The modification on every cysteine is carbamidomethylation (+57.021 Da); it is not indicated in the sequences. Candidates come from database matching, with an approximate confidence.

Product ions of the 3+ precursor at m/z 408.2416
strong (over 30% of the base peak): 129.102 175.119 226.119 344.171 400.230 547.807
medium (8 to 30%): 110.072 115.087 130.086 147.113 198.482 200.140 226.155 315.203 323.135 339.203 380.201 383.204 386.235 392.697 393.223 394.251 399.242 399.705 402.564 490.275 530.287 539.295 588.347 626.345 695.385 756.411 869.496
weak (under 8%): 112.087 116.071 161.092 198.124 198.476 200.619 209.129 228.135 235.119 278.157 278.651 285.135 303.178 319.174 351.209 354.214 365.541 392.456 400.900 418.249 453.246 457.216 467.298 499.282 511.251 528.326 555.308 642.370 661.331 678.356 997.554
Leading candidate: KPQLNNKPQR (near certain)
Modified residues: none
Elemental formula: C52H91N19O15
Theoretical neutral mass: 1221.6942 Da
Precursor mass error: +7.2 ppm
Peak identities: 400.23 = y3, 175.12 = y1, 547.81 = y9++, 869.50 = y7, 539.30 = y9-NH3++, 756.41 = y6, 402.56 = prec-NH3+++, 226.16 = b2, 695.39 = b6, 383.20 = y3-NH3, 339.20 = int PQL, 678.36 = b6-NH3, 997.55 = y8, 365.54 = y9+++, 303.18 = y2, 354.21 = b3, 453.25 = int PQLN, 642.37 = y5, 528.33 = y4, 112.09 = imm R-NH3, 200.62 = y3++, 499.28 = y8++, 209.13 = b2-NH3, 467.30 = b4

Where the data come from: Sample: Homo sapiens. The sample: strain: HEK293; material: cells; fraction: 12. enzyme=trypsin. Note that fragmentation was by HCD.